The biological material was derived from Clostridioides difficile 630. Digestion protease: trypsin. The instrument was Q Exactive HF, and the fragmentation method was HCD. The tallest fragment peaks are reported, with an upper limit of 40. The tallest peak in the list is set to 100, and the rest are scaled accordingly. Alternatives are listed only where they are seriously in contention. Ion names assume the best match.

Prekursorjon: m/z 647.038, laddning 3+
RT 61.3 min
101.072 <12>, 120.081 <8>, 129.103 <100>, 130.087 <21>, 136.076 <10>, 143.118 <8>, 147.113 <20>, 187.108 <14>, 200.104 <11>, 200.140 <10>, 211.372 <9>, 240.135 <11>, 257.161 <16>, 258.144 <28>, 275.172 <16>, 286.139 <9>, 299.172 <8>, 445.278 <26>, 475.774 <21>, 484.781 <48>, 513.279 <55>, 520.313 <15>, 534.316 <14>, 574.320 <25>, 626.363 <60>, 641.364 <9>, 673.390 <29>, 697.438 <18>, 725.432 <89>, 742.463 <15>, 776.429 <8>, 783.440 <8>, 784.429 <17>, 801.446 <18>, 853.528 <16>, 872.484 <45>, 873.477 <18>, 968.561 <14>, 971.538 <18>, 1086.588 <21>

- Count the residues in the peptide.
  Peptide length = 17 residues.

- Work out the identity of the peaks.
  y1 +K at 147.11; y2 +Q at 275.17; y4 +GI at 445.28; y5 +E at 574.32; y6 +V at 673.39; y7 +Q at 801.45; y8 +A at 872.48; y10 +DV at 1086.59; b4 at 513.28; b5 +I at 626.36; b6 +V at 725.43; b7 +K at 853.53; b8 +D at 968.56; b8²⁺ at 484.78; b9²⁺ +V at 534.32; b14²⁺ at 776.43; y1-H2O at 129.10; y1-NH3 at 130.09; y2-H2O at 257.16; y2-NH3 at 258.14; y7-H2O at 783.44; b8-H2O²⁺ at 475.77; a1 at 101.07; a6 at 697.44; p-NH3³⁺ at 641.36; int(AQ) at 200.10; int(DVA) at 286.14; int(VAQ) at 299.17

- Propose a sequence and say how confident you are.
  QRLDIVKDVAQVEGIQK
Posterior probability: 0.98

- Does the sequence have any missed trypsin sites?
  missed=2; after R2 and K7.

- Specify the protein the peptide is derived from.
  Spore coat protein (sipL, Q181G7), residues 137 to 153.